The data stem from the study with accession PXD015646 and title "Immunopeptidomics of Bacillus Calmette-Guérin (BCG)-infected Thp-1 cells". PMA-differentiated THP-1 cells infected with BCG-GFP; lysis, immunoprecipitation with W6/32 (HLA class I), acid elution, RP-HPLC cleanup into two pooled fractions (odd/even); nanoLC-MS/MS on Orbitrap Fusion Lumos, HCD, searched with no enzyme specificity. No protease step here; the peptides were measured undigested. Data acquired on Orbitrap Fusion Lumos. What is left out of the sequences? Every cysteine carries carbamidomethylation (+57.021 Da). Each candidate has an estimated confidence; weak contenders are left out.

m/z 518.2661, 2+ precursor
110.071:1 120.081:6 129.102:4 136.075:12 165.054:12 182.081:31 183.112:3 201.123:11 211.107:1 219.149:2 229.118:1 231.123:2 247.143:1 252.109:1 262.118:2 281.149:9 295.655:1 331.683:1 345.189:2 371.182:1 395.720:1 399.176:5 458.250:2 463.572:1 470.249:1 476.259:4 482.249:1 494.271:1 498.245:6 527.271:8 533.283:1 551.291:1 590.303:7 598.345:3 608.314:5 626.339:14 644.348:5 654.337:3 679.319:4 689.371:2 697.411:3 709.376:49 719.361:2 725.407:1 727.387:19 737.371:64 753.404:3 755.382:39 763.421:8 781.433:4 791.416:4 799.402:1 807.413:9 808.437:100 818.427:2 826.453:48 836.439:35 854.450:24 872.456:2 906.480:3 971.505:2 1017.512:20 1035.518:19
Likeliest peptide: EVKHGGFVY - 0.99
PTMs: none
Elemental formula: C49H70N12O13
Monoisotopic mass: 1034.5185 Da
Mass error: -0.9 ppm
Intensity explained: 57%
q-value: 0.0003
Protein match: Prolyl endopeptidase-like (PREPL, Q4J6C6)
Order not fixed by the main ion series: none
Fragment ions:
737.371  b7-H2O
826.453  a8
755.382  b7
836.439  b8-H2O
182.081  y1
854.450  b8
727.387  a7
1035.518  prec
136.075  imm(Y)
201.123  a2
807.413  y7
281.149  y2
590.303  b6-H2O
120.081  imm(F)
399.176  HGGF internal
608.314  b6
476.259  b4-H2O
679.319  y6
906.480  y8
219.149  FV-CO internal
262.118  GGF internal
551.291  b5
229.118  b2
533.283  b5-H2O
110.071  imm(H)
211.107  b2-H2O
494.271  b4
247.143  FV internal
295.655  b6-H2O 2+
252.109  HGG internal